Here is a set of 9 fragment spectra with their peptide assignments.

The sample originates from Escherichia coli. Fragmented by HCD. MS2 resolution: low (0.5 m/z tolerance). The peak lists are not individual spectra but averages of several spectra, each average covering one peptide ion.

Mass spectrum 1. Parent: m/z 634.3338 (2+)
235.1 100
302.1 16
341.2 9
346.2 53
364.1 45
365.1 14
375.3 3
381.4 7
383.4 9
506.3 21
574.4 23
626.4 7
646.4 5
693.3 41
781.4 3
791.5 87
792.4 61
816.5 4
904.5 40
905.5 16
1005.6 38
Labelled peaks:
a2	235.1
y7	791.5
b3-H2O	346.2
b3	364.1
y8	904.5
y9	1005.6
y4	506.3
y8 M+1	905.5
b3 M+1	365.1
Top hit: DFTLVSVDLMK - good, 90%
Modified residues: none
Elemental formula: C57H94N12O18S

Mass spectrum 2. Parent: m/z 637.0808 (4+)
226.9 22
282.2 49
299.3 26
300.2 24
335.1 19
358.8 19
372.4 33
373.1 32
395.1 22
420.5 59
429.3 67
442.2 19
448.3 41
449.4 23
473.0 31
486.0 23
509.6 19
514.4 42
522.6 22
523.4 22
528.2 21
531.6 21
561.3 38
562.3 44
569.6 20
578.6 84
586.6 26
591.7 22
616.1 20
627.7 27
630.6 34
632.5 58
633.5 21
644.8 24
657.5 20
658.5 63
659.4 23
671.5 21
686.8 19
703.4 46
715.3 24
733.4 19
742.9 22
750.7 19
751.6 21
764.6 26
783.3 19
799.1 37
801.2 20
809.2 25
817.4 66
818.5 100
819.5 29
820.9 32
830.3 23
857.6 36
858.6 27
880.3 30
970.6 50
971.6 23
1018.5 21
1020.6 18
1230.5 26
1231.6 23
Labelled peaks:
y7	818.5
b11²⁺	578.6
b8²⁺	429.3
b12²⁺	658.5
y5	632.5
b9	970.6
y6	703.4
b10²⁺	514.4
y3	448.3
y4	561.3
b15-H2O²⁺	799.1
b8	857.6
y7 M+1	819.5
y11	1230.5
b14²⁺	764.6
b9²⁺	486.0
y11 M+1	1231.6
b9 M+1	971.6
y9	1018.5
y5 M+1	633.5
y11²⁺	616.1
b6	657.5
b11-H2O²⁺	569.6
y2	335.1
Top hit: HVLHGISLLGQC[Carbamidomethyl]PDSIN[Deamidated]AALIC[Carbamidomethyl]R - firm, 99%
Modified residues: carbamidomethylation on C12, deamidation on N17 and carbamidomethylation on C22
Elemental formula: C109H181N33O33S2

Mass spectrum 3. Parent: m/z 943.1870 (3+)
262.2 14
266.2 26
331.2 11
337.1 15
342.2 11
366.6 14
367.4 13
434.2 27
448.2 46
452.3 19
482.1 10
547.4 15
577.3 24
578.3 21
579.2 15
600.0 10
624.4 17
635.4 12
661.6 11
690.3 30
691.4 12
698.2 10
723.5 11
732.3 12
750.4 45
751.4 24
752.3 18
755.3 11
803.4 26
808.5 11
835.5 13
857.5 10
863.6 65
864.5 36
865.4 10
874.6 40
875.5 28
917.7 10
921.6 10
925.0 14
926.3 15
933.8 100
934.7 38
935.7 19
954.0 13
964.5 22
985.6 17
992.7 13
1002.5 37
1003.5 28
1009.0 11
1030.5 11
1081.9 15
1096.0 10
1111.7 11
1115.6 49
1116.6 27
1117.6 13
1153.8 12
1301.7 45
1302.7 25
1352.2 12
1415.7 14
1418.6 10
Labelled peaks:
y17²⁺	933.8
b8	863.6
y10	1115.6
y4	448.2
b7	750.4
y11	1301.7
y8	874.6
y9	1002.5
b8 M+1	864.5
y6	690.3
y8 M+1	875.5
y9 M+1	1003.5
y10 M+1	1116.6
b2	266.2
y7	803.4
y11 M+1	1302.7
y5	577.3
y2	262.2
a8	835.5
y6 M+1	691.4
y8-NH3 or b16²⁺	857.5
Top hit: HQVNVTALVPPAVSLWLQALIEGESR - firm, 99%
Modified residues: none
Elemental formula: C128H207N35O37

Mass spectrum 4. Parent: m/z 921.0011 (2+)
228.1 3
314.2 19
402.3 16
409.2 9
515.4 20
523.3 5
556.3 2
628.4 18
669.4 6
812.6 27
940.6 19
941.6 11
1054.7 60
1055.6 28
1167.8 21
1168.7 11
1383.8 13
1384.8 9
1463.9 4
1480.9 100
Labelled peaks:
y13	1480.9
y9	1054.7
y9 M+1	1055.6
y7	812.6
y10	1167.8
y4	515.4
y8	940.6
y5	628.4
y3	402.3
y12	1383.8
y10 M+1	1168.7
y8 M+1	941.6
y12 M+1	1384.8
y13-NH3	1463.9
Top hit: C[Carbamidomethyl]VTPESINQIALLQVR - firm, 99%
Modified residues: carbamidomethylation on C1
Elemental formula: C79H137N23O25S

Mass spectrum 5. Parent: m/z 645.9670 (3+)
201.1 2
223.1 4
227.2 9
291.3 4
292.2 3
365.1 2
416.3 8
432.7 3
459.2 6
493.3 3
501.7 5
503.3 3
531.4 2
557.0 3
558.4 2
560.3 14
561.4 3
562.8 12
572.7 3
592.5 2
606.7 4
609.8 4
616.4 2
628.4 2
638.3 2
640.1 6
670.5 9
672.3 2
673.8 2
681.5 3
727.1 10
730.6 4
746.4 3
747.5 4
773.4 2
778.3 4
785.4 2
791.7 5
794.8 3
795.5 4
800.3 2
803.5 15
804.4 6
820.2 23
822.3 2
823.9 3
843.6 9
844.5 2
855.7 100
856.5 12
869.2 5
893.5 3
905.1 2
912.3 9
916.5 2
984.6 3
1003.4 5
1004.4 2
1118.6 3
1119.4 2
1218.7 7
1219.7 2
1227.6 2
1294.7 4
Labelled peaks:
y7 or y14²⁺	803.5
y5	560.3
y3	416.3
y15²⁺	869.2
y6	746.4
y12²⁺	681.5
y5 M+1	561.4
y10	1118.6
y4	503.3
y7-H2O	785.4
y8	916.5
y10 M+1	1119.4
Top hit: QAMEDN[Deamidated]KSDIGWGSQIR - firm, 99%
Modified residues: deamidation on N6
Elemental formula: C80H126N24O30S

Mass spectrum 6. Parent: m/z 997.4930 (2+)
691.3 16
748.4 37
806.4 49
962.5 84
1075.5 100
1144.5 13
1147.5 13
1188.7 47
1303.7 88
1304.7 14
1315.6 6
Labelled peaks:
y9	1075.5
y11	1303.7
y8	962.5
b7	806.4
y10	1188.7
y6	748.4
b6	691.3
y11 M+1	1304.7
b10	1147.5
Top hit: IGEYDIDILDVQDNMIK - good, 90%
Modified residues: none
Elemental formula: C87H140N20O31S

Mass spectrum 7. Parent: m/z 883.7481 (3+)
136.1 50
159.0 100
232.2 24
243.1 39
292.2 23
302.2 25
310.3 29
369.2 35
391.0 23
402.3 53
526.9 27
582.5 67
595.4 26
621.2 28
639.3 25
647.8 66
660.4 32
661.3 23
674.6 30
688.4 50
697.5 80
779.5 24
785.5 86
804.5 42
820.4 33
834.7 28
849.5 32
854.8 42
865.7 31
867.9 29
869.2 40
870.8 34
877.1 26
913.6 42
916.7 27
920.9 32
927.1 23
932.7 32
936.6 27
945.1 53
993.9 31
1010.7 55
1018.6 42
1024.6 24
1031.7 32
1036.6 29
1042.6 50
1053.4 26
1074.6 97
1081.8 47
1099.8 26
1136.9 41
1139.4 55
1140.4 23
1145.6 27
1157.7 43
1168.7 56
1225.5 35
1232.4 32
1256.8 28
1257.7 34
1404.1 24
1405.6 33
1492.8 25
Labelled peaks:
imm. W	159.0
y8	785.5
b12²⁺	697.5
b10²⁺	582.5
b11²⁺	647.8
y21²⁺	1139.4
y17²⁺	945.1
y4	402.3
y10	1042.6
y20²⁺	1081.8
y11	1157.7
b14²⁺	804.5
b18²⁺	1018.6
y9	913.6
b15²⁺	869.2
y22²⁺	1232.4
y16-NH3²⁺ or y16-H2O²⁺	867.9
y12	1256.8
b10-H2O	1145.6
b13	1492.8
y2	232.2
y10-H2O	1024.6
Top hit: DAWDAMAHHQMVVDEQGNLVAVGR - firm, 99%
Modified residues: none
Elemental formula: C112H173N35O36S2

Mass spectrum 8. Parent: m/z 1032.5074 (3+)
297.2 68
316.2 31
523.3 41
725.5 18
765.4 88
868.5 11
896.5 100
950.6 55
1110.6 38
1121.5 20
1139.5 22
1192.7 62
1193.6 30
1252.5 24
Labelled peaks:
b9	896.5
b8	765.4
y3-H2O	297.2
b12	1192.7
y9	950.6
b6	523.3
y10	1110.6
b12 M+1	1193.6
b11	1121.5
y7	725.5
a9	868.5
Top hit: GHAVSALEMPQAPLQPGWDC[Carbamidomethyl]PQAPEIPAK - good, 90%
Modified residues: carbamidomethylation on C20
Elemental formula: C137H211N37O41S2

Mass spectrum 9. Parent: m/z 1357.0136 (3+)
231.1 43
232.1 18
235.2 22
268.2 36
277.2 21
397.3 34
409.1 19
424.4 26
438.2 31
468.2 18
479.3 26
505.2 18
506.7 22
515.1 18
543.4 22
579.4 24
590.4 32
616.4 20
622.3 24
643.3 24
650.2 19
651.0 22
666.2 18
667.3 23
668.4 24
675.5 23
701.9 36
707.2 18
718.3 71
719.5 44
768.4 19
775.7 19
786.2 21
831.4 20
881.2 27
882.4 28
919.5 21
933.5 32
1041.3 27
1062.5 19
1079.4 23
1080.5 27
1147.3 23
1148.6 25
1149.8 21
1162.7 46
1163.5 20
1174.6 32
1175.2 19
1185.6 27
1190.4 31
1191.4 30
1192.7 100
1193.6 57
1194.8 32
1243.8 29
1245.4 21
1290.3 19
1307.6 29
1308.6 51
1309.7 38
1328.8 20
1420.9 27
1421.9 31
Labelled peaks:
y10	1192.7
y6	718.3
y10 M+1	1193.6
y4²⁺	231.1
b3-H2O	268.2
b4-H2O	397.3
y5	590.4
y11	1307.6
y12	1420.9
y9	1079.4
b9	919.5
y24²⁺	1328.8
y7	831.4
y9-NH3	1062.5
Top hit: LATEFSGNVPVLNAGDGSNQHPTQTLLDLFTIQETQGR - good, 90%
Modified residues: none
Elemental formula: C176H278N50O61